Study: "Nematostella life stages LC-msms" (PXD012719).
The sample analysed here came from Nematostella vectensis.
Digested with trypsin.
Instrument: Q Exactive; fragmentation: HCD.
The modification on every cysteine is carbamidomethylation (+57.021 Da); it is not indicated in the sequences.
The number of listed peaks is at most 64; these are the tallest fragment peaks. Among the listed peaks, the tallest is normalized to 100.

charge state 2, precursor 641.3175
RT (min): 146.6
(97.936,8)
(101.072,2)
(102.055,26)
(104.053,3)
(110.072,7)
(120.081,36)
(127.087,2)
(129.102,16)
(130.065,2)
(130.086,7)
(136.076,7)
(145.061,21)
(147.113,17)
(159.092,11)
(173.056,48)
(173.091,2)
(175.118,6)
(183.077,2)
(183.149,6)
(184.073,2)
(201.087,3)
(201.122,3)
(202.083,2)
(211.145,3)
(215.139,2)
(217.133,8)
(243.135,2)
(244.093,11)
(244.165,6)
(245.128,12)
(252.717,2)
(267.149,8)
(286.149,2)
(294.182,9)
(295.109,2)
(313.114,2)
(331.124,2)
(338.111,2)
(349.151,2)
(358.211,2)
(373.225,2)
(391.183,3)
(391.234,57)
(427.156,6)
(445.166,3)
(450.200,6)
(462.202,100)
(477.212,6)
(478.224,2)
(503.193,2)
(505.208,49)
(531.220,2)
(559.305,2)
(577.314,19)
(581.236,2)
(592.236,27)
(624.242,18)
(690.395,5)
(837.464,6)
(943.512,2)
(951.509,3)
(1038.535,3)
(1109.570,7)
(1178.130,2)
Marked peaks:
m/z 147.113: y1
m/z 294.182: y2
m/z 391.234: y3
m/z 577.314: y4
m/z 690.395: y5
m/z 837.464: y6
m/z 951.509: y7
m/z 1038.535: y8
m/z 1109.570: y9
m/z 173.056: b1
m/z 244.093: b2
m/z 331.124: b3
m/z 445.166: b4
m/z 592.236: b5
m/z 129.102: y1-H2O
m/z 130.086: y1-NH3
m/z 373.225: y3-H2O
m/z 559.305: y4-H2O
m/z 313.114: b3-H2O
m/z 427.156: b4-H2O
m/z 145.061: a1
m/z 184.073: internal SN-H2O
m/z 202.083: internal SN
m/z 217.133: internal PF-CO
m/z 245.128: internal PF
m/z 349.151: internal SNF
m/z 102.055: imm. E
m/z 120.081: imm. F
m/z 159.092: imm. W
Rank 1: (carb)-EASNFLWPFK (90%)
Modifications: carbamylation on the N-terminus | Formula: C62H84N14O16 | Monoisotopic mass: 1280.6190 Da | Precursor error: +1.1 ppm | Explained intensity: 57% | Bond coverage: 9 of 9 | Species: Nematostella vectensis | Measured neutral mass: 1280.620 Da